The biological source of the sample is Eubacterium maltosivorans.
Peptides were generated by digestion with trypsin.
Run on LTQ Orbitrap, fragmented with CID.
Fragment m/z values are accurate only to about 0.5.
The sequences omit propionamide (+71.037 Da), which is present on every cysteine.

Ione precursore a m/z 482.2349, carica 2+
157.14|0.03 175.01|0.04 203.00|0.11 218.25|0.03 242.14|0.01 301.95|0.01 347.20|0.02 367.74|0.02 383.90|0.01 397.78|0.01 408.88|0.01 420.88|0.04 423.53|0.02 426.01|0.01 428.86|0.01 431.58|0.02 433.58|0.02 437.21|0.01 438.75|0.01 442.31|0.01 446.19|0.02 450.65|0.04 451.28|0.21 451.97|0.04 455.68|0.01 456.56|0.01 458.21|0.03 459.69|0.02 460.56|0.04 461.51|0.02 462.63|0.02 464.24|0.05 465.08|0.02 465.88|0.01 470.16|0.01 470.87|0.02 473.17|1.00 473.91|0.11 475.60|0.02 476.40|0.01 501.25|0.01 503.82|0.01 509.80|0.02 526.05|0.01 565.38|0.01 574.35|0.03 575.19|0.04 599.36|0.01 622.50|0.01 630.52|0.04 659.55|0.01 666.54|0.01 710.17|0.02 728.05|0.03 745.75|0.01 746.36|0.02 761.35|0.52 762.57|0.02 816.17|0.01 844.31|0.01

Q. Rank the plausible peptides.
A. TTGEDIEAK
Confidence in the match: confident

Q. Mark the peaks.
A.
175.01  a2+
203.00  b2+
218.25  y2+
347.20  y3+
473.17  precursor-H2O++
575.19  y5+
746.36  b7+
761.35  y7+

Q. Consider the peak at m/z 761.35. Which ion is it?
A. For m/z 761.35, the assignment is y7+: the last 7 residues (GEDIEAK), charge 1+.

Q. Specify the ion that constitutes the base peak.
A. m/z 473.17 is labelled precursor-H2O++, which refers to the whole peptide after loss of water.